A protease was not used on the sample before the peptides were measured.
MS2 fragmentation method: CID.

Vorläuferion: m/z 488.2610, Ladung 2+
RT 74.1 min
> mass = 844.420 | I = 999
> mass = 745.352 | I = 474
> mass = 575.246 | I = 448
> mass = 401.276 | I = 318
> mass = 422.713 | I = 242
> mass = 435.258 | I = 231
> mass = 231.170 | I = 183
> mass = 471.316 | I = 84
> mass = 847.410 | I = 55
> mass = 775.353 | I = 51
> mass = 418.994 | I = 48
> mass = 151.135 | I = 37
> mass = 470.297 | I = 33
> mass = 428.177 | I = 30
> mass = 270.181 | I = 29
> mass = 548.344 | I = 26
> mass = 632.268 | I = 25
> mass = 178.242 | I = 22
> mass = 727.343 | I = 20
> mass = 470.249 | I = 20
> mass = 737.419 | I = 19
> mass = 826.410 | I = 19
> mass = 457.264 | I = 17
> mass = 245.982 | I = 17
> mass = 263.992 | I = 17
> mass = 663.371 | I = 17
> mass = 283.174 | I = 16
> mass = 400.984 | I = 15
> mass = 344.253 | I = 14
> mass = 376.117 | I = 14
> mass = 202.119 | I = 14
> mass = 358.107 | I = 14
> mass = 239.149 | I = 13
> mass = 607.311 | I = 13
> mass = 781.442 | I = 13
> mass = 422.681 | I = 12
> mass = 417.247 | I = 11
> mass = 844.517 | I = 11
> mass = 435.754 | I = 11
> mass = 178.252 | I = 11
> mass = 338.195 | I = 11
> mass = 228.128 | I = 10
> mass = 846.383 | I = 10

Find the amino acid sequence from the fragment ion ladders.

The uncharged mass of the precursor at m/z 488.2610 (2+) is 974.507 Da.

Series: y; read from: C-terminus; start: water plus a proton (19.018):
y2 231.170: +212.152 = a mass that would fit L/I + V
y3 344.253: +113.083 = L/I
y4 401.276: +57.023 = G
y5 548.344: +147.068 = F
y6 663.371: +115.027 = D
MH+ - last y ion: 312.14 = a stretch that the mass alone does not identify

The b-ion series, read from the N-terminus, with a start of 1.007 (one proton):
b? 428.177: +427.170 = a stretch that the mass alone does not identify
b? 575.246: +147.069 = F
b? 632.268: +57.022 = G
b? 745.352: +113.084 = L/I
b? 844.420: +99.068 = V
MH+ less water exceeds the last b ion by 113.08, corresponding to L/I

The steps fix (312.14 Da)DFGLVL, where a mass stands for residues that they leave open. L is written for L/I.

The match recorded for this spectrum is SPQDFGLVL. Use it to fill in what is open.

Gap 312.14 -> SPQ (312.143)
Its calculated mass is 974.507 Da, and the precursor gives 974.507.

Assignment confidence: confident
Matched peaks:
231.170	y2
270.181	int GLV
344.253	y3
401.276	y4
417.247	int FGLV
428.177	b4
548.344	y5
575.246	b5
632.268	b6
663.371	y6
727.343	b7-H2O
745.352	b7
826.410	b8-H2O
844.420	b8